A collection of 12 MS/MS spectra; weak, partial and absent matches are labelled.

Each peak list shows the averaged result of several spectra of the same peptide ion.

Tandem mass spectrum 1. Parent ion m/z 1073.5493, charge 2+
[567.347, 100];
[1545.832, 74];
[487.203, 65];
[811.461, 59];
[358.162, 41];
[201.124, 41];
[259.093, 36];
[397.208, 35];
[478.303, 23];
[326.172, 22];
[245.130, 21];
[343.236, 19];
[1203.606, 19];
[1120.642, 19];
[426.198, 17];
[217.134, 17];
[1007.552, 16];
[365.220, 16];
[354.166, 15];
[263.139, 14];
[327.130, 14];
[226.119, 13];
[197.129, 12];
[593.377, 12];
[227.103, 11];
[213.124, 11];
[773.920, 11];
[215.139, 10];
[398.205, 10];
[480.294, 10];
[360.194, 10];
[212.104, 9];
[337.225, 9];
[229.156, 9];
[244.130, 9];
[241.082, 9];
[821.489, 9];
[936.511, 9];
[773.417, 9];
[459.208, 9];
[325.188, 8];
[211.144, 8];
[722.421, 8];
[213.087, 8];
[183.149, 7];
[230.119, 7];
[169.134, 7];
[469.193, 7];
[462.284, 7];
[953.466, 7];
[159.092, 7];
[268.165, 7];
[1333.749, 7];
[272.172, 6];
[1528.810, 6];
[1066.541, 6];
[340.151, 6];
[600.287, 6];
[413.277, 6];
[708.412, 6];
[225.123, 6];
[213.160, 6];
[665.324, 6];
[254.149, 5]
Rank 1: DLEEIPDN[Deamidated]VIADLDIHPVK - 0.99
Bonds covered: 11 of 18
Order taken from the database: D1-E3, P6-V9, P17-K19
Fragment ions:
201.124: a2
229.156: y2-NH3
326.172: internal-IPD
340.151: b3-H2O
343.236: y3
358.162: b3
459.208: a4
462.284: y4-H2O
469.193: b4-H2O
480.294: y4
487.203: b4
593.377: y5
600.287: b5
708.412: y6
773.920: y14²⁺
821.489: y7
936.511: y8
1007.552: y9
1120.642: y10
1528.810: y14-H2O

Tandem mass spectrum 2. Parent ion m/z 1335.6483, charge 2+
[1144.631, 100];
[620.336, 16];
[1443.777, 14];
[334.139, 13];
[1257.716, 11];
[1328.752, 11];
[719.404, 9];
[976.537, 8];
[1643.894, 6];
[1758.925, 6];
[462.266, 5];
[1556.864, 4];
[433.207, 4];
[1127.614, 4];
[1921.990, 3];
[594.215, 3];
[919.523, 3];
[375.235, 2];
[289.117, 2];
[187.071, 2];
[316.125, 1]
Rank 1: DAFVSN[Deamidated]NYDSLDALPAGSIVGTSSLR - 0.55; or DAFVSNN[Deamidated]YDSLDALPAGSIVGTSSLR - 0.45
Fragment ions (best match):
187.071: b2
334.139: b3
375.235: y3
433.207: b4
462.266: y4
620.336: y6
719.404: y7
919.523: y9
976.537: y10
1127.614: y12-NH3
1144.631: y12
1257.716: y13
1328.752: y14
1443.777: y15
1556.864: y16
1643.894: y17
1758.925: y18
1921.990: y19

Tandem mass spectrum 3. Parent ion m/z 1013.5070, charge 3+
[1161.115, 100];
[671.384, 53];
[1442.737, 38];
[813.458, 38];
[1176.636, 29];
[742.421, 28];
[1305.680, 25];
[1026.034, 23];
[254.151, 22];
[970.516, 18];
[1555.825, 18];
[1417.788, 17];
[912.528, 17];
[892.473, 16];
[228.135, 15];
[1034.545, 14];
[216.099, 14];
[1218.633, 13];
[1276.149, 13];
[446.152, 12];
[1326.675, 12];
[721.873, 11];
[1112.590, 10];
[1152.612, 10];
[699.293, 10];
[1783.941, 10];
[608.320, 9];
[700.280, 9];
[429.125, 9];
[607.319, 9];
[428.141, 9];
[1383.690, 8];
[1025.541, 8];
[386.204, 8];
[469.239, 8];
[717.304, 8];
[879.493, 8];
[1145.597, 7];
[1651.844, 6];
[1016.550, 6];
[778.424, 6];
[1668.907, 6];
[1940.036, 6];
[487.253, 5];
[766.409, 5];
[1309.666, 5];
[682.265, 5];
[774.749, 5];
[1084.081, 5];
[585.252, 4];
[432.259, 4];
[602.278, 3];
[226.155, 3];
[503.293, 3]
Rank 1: ASIN[Deamidated]TDDPGVQGVDIIHEYTVAAPAAGLSR - 0.99
Bonds covered: 20 of 29
Order taken from the database: A1-N4, G12-V13, Y19-T20, P24-A25, G27-R30
Fragment ions:
228.135: internal-VQ
254.151: b3-H2O
432.259: y4
503.293: y5
585.252: b6-H2O
671.384: y7
700.280: b7-H2O
721.873: y14²⁺
742.421: y8
813.458: y9
892.473: y17²⁺
912.528: y10
970.516: y19²⁺
1025.541: y20-H2O²⁺
1026.034: y20-NH3²⁺
1034.545: y20²⁺
1084.081: y21²⁺
1112.590: y22²⁺
1152.612: y23-NH3²⁺
1161.115: y23²⁺
1176.636: y12
1218.633: y24²⁺
1276.149: y25²⁺
1305.680: y13
1326.675: y26²⁺
1442.737: y14
1555.825: y15
1668.907: y16
1783.941: y17
1940.036: y19

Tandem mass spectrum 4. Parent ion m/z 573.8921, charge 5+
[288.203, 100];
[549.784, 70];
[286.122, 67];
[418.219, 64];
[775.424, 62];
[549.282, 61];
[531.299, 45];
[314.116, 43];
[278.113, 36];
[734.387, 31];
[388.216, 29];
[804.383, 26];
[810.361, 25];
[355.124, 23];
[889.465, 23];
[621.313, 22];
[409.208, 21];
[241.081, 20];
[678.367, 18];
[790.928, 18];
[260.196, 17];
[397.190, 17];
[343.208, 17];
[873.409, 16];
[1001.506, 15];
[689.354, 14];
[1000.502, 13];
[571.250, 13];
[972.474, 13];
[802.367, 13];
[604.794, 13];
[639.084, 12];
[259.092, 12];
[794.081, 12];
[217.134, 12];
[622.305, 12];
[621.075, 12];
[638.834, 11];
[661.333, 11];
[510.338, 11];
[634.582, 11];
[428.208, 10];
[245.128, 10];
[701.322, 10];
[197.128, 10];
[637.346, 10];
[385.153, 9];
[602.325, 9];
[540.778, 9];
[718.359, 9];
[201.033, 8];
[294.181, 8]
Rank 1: C[Pyro-carbamidomethyl]GIATTAREENVIGHYITDRDHIIK - 0.90
Bonds covered: 9 of 24
Order taken from the database: C1-G2, T6-V12, G14-H15, Y16-D21, H22-I23, I24-K25
Fragment ions:
201.033: b2
260.196: y2
286.122: a3
314.116: b3
385.153: b4
510.338: y4
637.346: y10²⁺
734.387: y12²⁺
790.928: y13²⁺
794.081: y20³⁺

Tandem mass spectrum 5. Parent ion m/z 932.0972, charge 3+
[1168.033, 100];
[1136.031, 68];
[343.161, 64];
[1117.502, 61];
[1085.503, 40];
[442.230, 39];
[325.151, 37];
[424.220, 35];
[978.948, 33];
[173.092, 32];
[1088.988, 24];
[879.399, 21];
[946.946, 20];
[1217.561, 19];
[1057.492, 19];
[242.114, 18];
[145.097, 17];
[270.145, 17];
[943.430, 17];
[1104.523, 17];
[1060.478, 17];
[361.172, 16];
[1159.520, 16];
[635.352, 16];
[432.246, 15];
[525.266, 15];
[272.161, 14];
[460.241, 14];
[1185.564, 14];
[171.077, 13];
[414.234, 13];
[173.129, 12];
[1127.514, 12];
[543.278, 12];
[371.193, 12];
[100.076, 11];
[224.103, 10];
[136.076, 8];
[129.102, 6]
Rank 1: ATSTVTGGYAQSDAQGQM[Oxidation]NKM[Oxidation]GGFNLK - 0.90
Bonds covered: 10 of 26
Order taken from the database: A1-T2, S3-T4, S12-M21, G22-K27
Fragment ions:
129.102: y1-H2O
136.076: Imm-Y
145.097: a2
173.092: b2
242.114: b3-H2O
343.161: b4-H2O
361.172: b4
432.246: a5
442.230: b5-H2O
460.241: b5
543.278: b6-H2O
635.352: y6
879.399: y16²⁺
943.430: y17²⁺
946.946: y18-CH4SO²⁺
978.948: y18²⁺
1060.478: y19²⁺
1085.503: y21-CH4SO²⁺
1088.988: y20²⁺
1117.502: y21²⁺
1136.031: y22-CH4SO²⁺
1159.520: y22-NH3²⁺
1168.033: y22²⁺
1185.564: y23-CH4SO²⁺
1217.561: y23²⁺

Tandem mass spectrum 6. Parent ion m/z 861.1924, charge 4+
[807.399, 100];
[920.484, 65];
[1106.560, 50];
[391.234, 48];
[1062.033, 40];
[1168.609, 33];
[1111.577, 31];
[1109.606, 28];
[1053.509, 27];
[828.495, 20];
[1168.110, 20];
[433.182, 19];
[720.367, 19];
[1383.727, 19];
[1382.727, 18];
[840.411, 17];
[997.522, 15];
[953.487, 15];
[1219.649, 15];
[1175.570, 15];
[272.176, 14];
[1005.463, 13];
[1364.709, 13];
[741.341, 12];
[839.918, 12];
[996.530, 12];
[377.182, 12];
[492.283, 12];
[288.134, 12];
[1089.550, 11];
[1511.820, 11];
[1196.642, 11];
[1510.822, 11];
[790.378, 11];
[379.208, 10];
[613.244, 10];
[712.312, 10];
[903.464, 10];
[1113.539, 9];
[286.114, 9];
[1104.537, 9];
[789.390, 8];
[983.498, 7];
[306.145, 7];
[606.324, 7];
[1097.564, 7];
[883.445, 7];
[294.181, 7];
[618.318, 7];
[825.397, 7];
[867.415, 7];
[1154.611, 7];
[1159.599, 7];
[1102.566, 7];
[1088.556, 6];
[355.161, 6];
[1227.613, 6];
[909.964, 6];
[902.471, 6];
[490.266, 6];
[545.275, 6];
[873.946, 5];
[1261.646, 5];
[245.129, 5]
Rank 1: ASFALQ[Deamidated]GAHLLSWKPAGEEEVLWLSNNTPFK - 0.95; or ASFALQGAHLLSWKPAGEEEVLWLSN[Deamidated]NTPFK - 0.05
Bonds covered: 12 of 30
Order taken from the database: A1-F3, Q6-V21, F30-K31
Fragment ions (best match):
245.129: internal-PF
288.134: b3-H2O
294.181: y2
306.145: b3
355.161: internal-PAGE
377.182: b4
379.208: internal-GAHL
391.234: y3
490.266: b5
492.283: y4
545.275: y9-NH3²⁺
606.324: y5
613.244: internal-PAGEEE
720.367: y6
789.390: y7-H2O
790.378: y7-NH3
807.399: y7
902.471: y8-H2O
903.464: y8-NH3
920.484: y8
1053.509: b20-H2O²⁺
1088.556: y9-H2O
1106.560: y9
1159.599: b22-H2O²⁺
1168.609: b22²⁺
1219.649: y10
1261.646: b23²⁺

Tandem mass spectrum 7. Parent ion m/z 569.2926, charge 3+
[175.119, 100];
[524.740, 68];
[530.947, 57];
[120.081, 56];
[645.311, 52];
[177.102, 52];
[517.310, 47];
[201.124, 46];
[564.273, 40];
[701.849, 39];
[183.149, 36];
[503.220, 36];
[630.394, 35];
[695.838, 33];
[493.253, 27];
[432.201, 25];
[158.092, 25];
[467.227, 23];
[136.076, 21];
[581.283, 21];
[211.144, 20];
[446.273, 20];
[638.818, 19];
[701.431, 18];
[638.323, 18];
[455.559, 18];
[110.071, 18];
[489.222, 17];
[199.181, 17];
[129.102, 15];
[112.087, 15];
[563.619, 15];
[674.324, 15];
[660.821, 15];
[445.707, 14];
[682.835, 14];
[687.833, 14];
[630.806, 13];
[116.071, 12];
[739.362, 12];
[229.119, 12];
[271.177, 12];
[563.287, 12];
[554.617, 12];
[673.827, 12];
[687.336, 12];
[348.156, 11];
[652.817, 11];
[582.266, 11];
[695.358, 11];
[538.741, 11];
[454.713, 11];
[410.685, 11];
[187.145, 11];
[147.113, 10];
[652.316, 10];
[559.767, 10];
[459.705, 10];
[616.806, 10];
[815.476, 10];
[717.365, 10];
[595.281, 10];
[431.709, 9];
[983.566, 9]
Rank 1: DLLGATNPANALAGTLR and a potassium ion in place of a proton (+37.956 Da), position not fixed by the fragments - 0.90
Fragment ions:
112.087: Imm-R-NH3
158.092: y1-NH3
175.119: y1
271.177: y2-NH3
446.273: y4
517.310: y5
563.287: prec-H2O³⁺
563.619: prec-NH3³⁺
630.394: y6
701.431: y7
815.476: y8
983.566: y10

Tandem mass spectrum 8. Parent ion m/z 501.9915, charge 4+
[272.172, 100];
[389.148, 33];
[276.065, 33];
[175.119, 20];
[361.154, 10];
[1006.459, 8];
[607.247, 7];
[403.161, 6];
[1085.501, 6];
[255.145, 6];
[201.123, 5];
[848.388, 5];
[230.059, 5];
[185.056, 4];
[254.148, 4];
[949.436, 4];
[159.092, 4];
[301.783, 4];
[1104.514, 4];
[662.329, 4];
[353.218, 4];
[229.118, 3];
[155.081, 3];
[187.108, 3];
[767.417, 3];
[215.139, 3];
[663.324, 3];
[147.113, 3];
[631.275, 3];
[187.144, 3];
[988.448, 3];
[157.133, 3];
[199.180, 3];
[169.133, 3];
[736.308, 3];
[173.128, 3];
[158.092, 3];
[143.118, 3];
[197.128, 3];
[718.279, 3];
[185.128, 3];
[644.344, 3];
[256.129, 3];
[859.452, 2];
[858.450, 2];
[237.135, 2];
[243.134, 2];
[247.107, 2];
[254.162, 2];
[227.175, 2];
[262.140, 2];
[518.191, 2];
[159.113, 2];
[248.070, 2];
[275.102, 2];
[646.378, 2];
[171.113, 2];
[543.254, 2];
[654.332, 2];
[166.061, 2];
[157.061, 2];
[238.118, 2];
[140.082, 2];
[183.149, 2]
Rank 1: C[Carbamidomethyl]DILEPGTLQGYDRDPR - 0.90
Bonds covered: 5 of 16
Order taken from the database: C1-D2, L4-E5, P6-D15
Fragment ions:
155.081: internal-PG
158.092: y1-NH3
175.119: y1
187.144: internal-TL-CO
197.128: internal-TL-H2O
199.180: internal-IL-CO
201.123: internal-DI-CO
215.139: internal-TL
227.175: internal-IL
229.118: internal-DI
238.118: internal-PGT-H2O
243.134: internal-LE
248.070: a2
254.162: y2-H2O
255.145: y2-NH3
256.129: internal-PGT
272.172: y2
276.065: b2
361.154: a3
389.148: b3
631.275: b5

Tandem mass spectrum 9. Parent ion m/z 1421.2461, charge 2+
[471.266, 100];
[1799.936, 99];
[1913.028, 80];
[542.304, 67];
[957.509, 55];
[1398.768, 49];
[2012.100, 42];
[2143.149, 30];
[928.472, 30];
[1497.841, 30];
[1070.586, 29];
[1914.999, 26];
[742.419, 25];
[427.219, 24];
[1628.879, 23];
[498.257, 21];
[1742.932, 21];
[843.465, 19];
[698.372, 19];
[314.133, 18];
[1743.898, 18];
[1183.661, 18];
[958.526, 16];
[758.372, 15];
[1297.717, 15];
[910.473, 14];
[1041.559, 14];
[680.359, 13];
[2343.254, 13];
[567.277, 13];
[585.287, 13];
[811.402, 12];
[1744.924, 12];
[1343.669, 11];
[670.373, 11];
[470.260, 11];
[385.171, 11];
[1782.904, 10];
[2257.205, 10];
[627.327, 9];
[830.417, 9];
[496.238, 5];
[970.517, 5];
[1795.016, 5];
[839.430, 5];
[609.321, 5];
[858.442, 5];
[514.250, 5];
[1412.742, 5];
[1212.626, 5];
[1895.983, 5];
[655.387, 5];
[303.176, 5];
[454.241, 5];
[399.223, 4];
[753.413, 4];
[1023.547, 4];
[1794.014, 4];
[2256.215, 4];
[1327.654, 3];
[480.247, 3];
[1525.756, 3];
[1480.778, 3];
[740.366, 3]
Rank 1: APTDLSLMVLGN[Deamidated]MVTNLINTSIAPAQR - 0.99
Bonds covered: 19 of 26
Order taken from the database: A1-D4, M8-V9, N16-L17, P24-A25, Q26-R27
Fragment ions:
303.176: y2
314.133: internal-PTD
385.171: b4
427.219: internal-PTDL
454.241: y4-NH3
470.260: a5
471.266: y4
480.247: b5-H2O
498.257: b5
514.250: internal-PTDLS
542.304: y5
567.277: b6-H2O
585.287: b6
627.327: internal-PTDLSL
655.387: y6
670.373: a7
680.359: b7-H2O
698.372: b7
742.419: y7
811.402: b8-H2O
843.465: y8
910.473: b9-H2O
928.472: b9
957.509: y9
958.526: y9 M+1
1023.547: b10-H2O
1041.559: b10
1070.586: y10
1297.717: y12
1398.768: y13
1412.742: prec-NH3²⁺
1497.841: y14
1628.879: y15
1743.898: y16
1744.924: y16 M+1
1782.904: y17-H2O
1895.983: y18-H2O
2257.205: y21

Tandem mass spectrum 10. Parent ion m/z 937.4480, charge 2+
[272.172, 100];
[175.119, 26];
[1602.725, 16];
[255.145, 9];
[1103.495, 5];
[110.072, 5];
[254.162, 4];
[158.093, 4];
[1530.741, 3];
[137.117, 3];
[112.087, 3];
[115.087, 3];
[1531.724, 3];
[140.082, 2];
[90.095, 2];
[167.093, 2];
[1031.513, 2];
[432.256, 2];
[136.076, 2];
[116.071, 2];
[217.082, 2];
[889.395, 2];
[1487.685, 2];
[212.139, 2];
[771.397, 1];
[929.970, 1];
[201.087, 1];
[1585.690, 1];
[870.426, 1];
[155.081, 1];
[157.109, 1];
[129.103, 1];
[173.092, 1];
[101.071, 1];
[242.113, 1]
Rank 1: ATSEQSERVDALAEDPR - 0.90
Bonds covered: 6 of 16
Order taken from the database: A1-T2, S3-R8, V9-D10, A11-E14
Fragment ions:
101.071: Imm-Q
112.087: Imm-R-NH3
155.081: b2-H2O
157.109: y1-H2O
158.093: y1-NH3
173.092: b2
175.119: y1
201.087: internal-AE
217.082: internal-SE
242.113: b3-H2O
254.162: y2-H2O
255.145: y2-NH3
272.172: y2
771.397: y7
889.395: b8
1103.495: b10
1487.685: b14
1585.690: b15-NH3
1602.725: b15

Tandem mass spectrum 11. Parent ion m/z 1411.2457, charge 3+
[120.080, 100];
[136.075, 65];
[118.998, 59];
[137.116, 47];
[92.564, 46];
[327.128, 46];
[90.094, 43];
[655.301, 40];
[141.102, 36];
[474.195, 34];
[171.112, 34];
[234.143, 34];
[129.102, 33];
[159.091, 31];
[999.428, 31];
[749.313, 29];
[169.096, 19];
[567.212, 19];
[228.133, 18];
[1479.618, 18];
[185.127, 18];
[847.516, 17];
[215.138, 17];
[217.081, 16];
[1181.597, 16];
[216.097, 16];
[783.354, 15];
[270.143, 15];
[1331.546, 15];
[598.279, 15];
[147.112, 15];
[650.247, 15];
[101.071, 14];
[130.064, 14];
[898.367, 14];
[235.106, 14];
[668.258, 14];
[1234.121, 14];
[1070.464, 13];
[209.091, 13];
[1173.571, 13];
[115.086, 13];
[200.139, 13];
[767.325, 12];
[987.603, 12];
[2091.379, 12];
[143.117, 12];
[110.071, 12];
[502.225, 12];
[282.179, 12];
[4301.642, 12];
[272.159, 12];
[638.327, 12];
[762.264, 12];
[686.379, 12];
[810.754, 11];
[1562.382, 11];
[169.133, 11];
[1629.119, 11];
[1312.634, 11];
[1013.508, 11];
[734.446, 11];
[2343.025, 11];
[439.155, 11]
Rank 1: DGEHQTVMM[Oxidation]GWTGDN[Deamidated]GDPDNFFATLFSCAASEQGSNYSK - 0.75; or DGEHQTVMM[Oxidation]GWTGDNGDPDN[Deamidated]FFATLFSCAASEQGSNYSK - 0.10
Fragment ions (best match):
101.071: Imm-Q
110.071: Imm-H
120.080: Imm-F
129.102: y1-H2O
136.075: Imm-Y
147.112: y1
159.091: Imm-W
234.143: y2
327.128: internal-PDN
439.155: b4
474.195: internal-PDNF
567.212: b5
598.279: y5
650.247: b6-H2O
655.301: y6
668.258: b6
749.313: b7-H2O
767.325: b7
783.354: y7
898.367: b8
999.428: y9
1070.464: y10
1331.546: y13

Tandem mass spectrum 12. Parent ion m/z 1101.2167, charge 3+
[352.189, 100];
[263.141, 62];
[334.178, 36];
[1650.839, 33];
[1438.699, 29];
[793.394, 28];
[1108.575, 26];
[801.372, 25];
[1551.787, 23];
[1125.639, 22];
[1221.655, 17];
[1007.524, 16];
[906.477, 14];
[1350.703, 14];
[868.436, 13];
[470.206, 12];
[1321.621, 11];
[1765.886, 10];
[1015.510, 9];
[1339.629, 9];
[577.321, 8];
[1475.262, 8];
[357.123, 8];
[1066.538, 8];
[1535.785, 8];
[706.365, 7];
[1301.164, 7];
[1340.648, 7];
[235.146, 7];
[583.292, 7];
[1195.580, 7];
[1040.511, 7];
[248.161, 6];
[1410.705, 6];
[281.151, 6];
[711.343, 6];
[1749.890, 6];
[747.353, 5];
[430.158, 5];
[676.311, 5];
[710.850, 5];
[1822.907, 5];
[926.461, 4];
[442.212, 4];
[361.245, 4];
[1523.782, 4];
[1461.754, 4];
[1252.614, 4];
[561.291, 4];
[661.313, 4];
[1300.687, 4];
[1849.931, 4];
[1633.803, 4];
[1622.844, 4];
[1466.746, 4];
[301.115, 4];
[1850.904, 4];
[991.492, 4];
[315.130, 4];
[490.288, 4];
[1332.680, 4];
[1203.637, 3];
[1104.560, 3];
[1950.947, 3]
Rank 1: C[Pyro-carbamidomethyl]VNLLERPTEGSVLVDGQ[Deamidated]ELTTLSESELTK - 0.99
Bonds covered: 24 of 29
Order taken from the database: C1-N3, E6-R7, P8-T9, T29-K30
Fragment ions:
248.161: y2
357.123: b3
361.245: y3
442.212: a4
470.206: b4
490.288: y4
577.321: y5
583.292: b5
661.313: b12-H2O²⁺
706.365: y6
710.850: b13-H2O²⁺
711.343: b13-NH3²⁺
793.394: y7
868.436: b7
906.477: y8
1007.524: y9
1066.538: b9
1108.575: y10
1195.580: b10
1203.637: y11-H2O
1221.655: y11
1252.614: b11
1321.621: b12-H2O
1332.680: y12-H2O
1339.629: b12
1340.648: b12 M+1
1350.703: y12
1410.705: a13
1438.699: b13
1523.782: a14
1551.787: b14
1622.844: a15
1650.839: b15
1765.886: b16
1822.907: b17

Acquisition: Source organism: Escherichia coli. Fragmented using HCD.